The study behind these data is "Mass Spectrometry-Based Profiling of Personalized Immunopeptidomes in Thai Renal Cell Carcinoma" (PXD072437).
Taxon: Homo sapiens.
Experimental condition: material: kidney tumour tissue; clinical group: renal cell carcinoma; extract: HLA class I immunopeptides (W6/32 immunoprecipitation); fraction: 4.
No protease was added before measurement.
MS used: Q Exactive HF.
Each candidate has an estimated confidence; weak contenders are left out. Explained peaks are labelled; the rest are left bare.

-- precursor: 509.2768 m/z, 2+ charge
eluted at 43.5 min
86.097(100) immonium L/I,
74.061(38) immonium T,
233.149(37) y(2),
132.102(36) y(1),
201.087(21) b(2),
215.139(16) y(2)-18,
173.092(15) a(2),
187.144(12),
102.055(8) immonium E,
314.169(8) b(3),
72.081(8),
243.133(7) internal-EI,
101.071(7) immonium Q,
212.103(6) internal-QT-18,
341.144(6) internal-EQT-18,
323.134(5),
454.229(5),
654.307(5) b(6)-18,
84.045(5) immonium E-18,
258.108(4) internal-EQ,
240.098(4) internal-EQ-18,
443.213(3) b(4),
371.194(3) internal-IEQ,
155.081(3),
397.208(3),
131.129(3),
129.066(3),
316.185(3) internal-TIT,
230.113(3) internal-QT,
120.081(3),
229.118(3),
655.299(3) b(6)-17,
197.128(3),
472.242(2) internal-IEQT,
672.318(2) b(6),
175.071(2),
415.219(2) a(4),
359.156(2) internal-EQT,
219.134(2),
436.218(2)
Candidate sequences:
1) AEIEQTITL (very high, 99%)
Modified residues: none
Matched intensity: 86%
Cleavages seen: 6 of 8
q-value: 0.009
Organism: Homo sapiens
Precursor neutral mass: 1016.539 Da